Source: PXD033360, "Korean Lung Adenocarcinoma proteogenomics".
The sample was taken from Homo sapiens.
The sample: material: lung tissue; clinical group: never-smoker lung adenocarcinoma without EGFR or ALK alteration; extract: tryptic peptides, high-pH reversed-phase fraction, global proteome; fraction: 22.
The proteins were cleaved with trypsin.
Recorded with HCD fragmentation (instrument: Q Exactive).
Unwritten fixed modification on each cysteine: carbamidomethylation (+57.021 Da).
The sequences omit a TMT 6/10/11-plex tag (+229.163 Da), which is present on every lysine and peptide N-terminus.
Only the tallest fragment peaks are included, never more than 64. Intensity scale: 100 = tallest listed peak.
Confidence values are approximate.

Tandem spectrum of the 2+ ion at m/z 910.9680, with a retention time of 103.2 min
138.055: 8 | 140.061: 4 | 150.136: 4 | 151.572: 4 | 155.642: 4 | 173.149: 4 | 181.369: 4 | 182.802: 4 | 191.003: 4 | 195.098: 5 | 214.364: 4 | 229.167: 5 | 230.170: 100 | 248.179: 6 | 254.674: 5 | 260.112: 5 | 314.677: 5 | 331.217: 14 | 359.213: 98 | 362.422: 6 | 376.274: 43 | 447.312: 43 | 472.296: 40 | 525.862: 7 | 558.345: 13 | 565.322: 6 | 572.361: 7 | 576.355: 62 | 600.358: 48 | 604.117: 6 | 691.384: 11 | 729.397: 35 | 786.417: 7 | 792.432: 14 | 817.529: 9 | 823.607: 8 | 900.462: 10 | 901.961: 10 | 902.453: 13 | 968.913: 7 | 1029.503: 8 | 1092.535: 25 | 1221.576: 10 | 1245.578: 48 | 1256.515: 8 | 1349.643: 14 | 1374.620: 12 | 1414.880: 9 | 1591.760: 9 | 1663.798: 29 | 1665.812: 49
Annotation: y1 +K = 376.274; y2 +A = 447.312; y3 +E = 576.355; y4 +D = 691.384; y5 +T = 792.432; y8 +GNE = 1092.535; y9 +E = 1221.576; y10 +Q = 1349.643; b1 +E = 359.213; b2 +L = 472.296; b3 +Q = 600.358; b4 +E = 729.397; b5 +G = 786.417; b6 +N = 900.462; b7 +E = 1029.503; b9 +TD = 1245.578; b10 +E = 1374.620; y3-H2O = 558.345; a1 = 331.217; a3 = 572.361; precursor-H2O++ = 901.961; precursor-NH3++ = 902.453; cleaved tag = 230.170
Possible peptides:
#1 ELQEGNETDEAK (very high)
Formula: C70[13C]8H127N17[15N]2O30
Bond coverage: 11 of 11
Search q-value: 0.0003
Protein's organism: Homo sapiens